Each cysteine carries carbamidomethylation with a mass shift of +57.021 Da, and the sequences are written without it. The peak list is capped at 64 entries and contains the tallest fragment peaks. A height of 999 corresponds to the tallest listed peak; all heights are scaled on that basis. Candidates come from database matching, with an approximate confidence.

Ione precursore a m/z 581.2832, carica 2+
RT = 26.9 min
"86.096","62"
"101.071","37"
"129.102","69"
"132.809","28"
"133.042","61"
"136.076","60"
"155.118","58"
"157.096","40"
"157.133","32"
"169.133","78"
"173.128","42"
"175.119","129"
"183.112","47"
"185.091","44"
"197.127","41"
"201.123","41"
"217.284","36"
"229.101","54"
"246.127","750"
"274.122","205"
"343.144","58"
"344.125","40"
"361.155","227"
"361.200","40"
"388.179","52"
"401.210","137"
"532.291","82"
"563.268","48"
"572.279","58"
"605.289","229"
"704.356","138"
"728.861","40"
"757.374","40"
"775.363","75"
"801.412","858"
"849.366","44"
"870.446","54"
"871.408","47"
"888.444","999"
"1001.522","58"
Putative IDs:
#1 CLSPVAETER - 99%
Modified residues: only the fixed ones
Elemental formula: C47H80N14O18S
Calculated mass: 1160.5496 Da
Precursor mass error: +2.0 ppm
Intensity explained: 84%
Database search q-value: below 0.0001
Protein: Zinc finger, C3HC4 type (RING finger) domain-containing protein (TGME49_223880, S8F0B3)
Organism: Toxoplasma gondii
Observed mass: 1160.552 Da
Order not fixed by the main ion series: A6-E9
Peak assignments: 888.444: y8, 801.412: y7, 246.127: a2, 605.289: y5, 361.155: b3, 274.122: b2, 704.356: y6, 401.210: y7^2+, 175.119: y1, 169.133: int(PV-CO), 86.096: immonium L/I, 133.042: a1, 572.279: p-H2O^2+, 1001.522: y9, 343.144: b3-H2O, 388.179: y3-NH3, 183.112: int(LS-H2O), 871.408: y8-NH3, 185.091: int(SP), 173.128: int(LS-CO), 197.127: int(PV), 201.123: int(LS), 157.096: int(SP-CO)

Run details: Organism of origin: Toxoplasma gondii ME49. Experimental condition: strain: ME49; extract: in-gel tryptic digest. Digestion of the proteins employed trypsin. The peptides were measured on Orbitrap Eclipse.